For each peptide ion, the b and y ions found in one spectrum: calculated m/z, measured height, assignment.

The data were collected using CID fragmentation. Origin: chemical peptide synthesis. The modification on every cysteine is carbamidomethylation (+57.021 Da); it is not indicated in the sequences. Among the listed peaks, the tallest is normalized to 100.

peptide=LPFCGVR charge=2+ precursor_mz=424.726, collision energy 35
175.119=1 y1
211.144=5 b2
246.123=1 y4++
274.187=1 y2
319.658=9 y5++
331.209=6 y3
358.213=2 b3
368.184=100 y6++
491.239=7 y4
518.243=2 b4
575.265=1 b5
638.308=25 y5
674.333=1 b6
735.361=12 y6

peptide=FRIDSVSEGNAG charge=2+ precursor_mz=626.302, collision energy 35
261.119=1 y3
304.177=3 b2
318.141=2 y4
359.698=1 b6++
403.214=1 b7++
417.261=2 b3
447.183=4 y5
467.735=1 b8++
496.246=2 b9++
532.288=11 b4
534.215=17 y6
552.768=1 y11++
553.267=20 b10++
588.786=100 b11++
619.320=2 b5
633.284=1 y7
718.388=32 b6
720.316=2 y8
805.420=11 b7
835.343=1 y9
934.463=13 b8
948.427=2 y10
991.484=4 b9
1105.527=5 b10
1176.564=1 b11

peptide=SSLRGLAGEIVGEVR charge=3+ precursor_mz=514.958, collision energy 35
175.071=2 b2
175.119=2 y1
202.119=1 y3++
230.629=1 y4++
274.187=5 y2
280.164=11 y5++
288.155=1 b3
307.685=1 b6++
336.706=11 y6++
343.203=1 b7++
401.227=2 y7++
403.230=9 y3
429.738=4 y8++
436.235=21 b9++
444.257=1 b4
460.251=100 y4
465.256=2 y9++
492.777=71 b10++
501.278=1 b5
521.798=1 y10++
542.311=94 b11++
550.309=1 y11++
559.320=66 y5
570.822=11 b12++
614.362=3 b6
628.359=2 y12++
635.344=7 b13++
672.404=9 y6
685.399=9 b7
728.418=1 y14++
742.421=1 b8
801.446=1 y7
858.468=2 y8
871.463=18 b9
929.505=1 y9
984.547=11 b10
1083.616=1 b11
1140.637=1 b12

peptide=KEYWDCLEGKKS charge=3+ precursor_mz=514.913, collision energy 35
210.134=2 y4++
211.108=1 b3++
234.145=5 y2
258.145=2 b2
274.656=2 y5++
304.147=1 b4++
331.198=3 y6++
361.661=4 b5++
411.213=44 y7++
419.261=18 y4
421.208=6 b3
441.676=4 b6++
468.726=6 y8++
498.218=6 b7++
548.304=24 y5
561.766=4 y9++
562.740=13 b8++
591.250=2 b9++
607.287=4 b4
643.298=57 y10++
655.298=3 b10++
661.388=10 y6
707.819=100 y11++
719.345=30 b11++
722.314=18 b5
821.419=5 y7
882.345=12 b6
936.445=2 y8
995.429=4 b7
1122.525=1 y9
1124.472=3 b8
1181.493=2 b9
1309.588=1 b10

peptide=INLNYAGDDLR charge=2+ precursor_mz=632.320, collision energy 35
175.119=1 y1
228.134=30 b2
288.143=33 y5++
288.203=33 y2
323.661=2 y6++
341.218=14 b3
403.230=9 y3
405.193=1 y7++
455.261=12 b4
462.215=2 y8++
518.257=8 y4
575.278=74 y5
575.778=74 y10++
618.325=31 b5
646.315=100 y6
689.362=16 b6
746.383=2 b7
809.379=57 y7
861.410=4 b8
923.422=65 y8
976.437=19 b9
1036.506=60 y9
1089.521=3 b10
1150.549=5 y10

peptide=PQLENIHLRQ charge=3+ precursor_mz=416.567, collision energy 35
147.076=2 y1
152.092=1 y2++
226.119=17 b2
277.164=16 y4++
303.178=7 y2
333.706=4 y5++
339.203=5 b3
390.727=10 y6++
416.262=1 y3
455.249=6 y7++
468.245=4 b4
473.261=1 b8++
511.791=100 y8++
551.312=6 b9++
553.320=25 y4
575.820=12 y9++
582.288=8 b5
666.405=2 y5
695.372=7 b6
780.448=3 y6
832.431=1 b7
909.490=1 y7
945.515=1 b8
1022.574=1 y8

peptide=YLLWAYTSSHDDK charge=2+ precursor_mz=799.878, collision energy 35
262.140=6 y2
277.155=19 b2
344.648=1 y6++
377.167=4 y3
390.239=12 b3
395.172=1 y7++
476.704=1 y8++
512.223=2 y9++
514.226=6 y4
576.318=11 b4
601.258=12 y5
605.262=14 y10++
611.798=1 b10++
647.355=17 b5
661.804=60 y11++
669.312=1 b11++
688.290=22 y6
718.346=8 y12++
726.825=1 b12++
789.337=30 y7
810.419=4 b6
911.466=4 b7
952.401=80 y8
998.498=2 b8
1023.438=100 y9
1085.530=1 b9
1209.517=67 y10
1222.589=4 b10
1322.601=22 y11
1337.616=19 b11
1435.685=1 y12
1452.643=7 b12

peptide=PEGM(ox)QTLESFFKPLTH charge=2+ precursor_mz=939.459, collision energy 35
284.124=5 b3
370.208=4 y3
431.159=10 b4
467.261=100 y4
553.287=1 y9++
559.218=18 b5
595.356=42 y5
609.830=4 y10++
660.266=14 b6
660.353=14 y11++
706.332=7 b12++
724.383=10 y12++
742.425=33 y6
773.350=20 b7
797.900=13 y13++
811.400=14 b14++
826.411=78 y14++
861.924=11 b15++
889.493=54 y7
890.932=33 y15++
902.392=62 b8
976.525=79 y8
989.424=17 b9
1105.568=60 y9
1136.493=20 b10
1218.652=36 y10
1283.561=33 b11
1319.699=27 y11
1411.656=80 b12
1447.758=13 y12
1508.709=1 b13
1594.793=2 y13
1621.793=17 b14
1651.815=3 y14
1722.841=28 b15
1780.857=1 y15

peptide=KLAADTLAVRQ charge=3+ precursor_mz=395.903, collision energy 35
147.076=15 y1
152.092=1 y2++
157.115=1 b3++
201.627=6 y3++
237.145=25 y4++
242.186=5 b2
250.147=7 b5++
293.687=12 y5++
300.671=5 b6++
303.178=15 y2
313.223=4 b3
344.211=3 y6++
357.213=47 b7++
384.261=45 b4
402.246=48 y3
442.266=6 b9++
472.762=16 y9++
473.283=100 y4
499.287=5 b5
520.317=60 b10++
529.304=9 y10++
586.367=3 y5
600.335=34 b6
687.415=1 y6
713.419=19 b7
784.456=4 b8

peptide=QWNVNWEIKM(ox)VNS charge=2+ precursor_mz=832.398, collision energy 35
315.145=6 b2
319.161=2 y3
354.191=1 y6++
429.188=4 b3
466.197=10 y4
528.257=10 b4
568.774=1 y9++
594.292=65 y5
599.804=3 b9++
618.308=2 y10++
642.299=8 b5
673.322=23 b10++
675.330=2 y11++
707.376=29 y6
722.856=44 b11++
768.369=5 y12++
779.877=100 b12++
836.418=1 y7
957.421=15 b7
1022.498=22 y8
1070.505=39 b8
1136.541=34 y9
1198.600=16 b9
1235.609=7 y10
1345.636=6 b10
1349.652=14 y11
1444.704=17 b11
1535.731=1 y12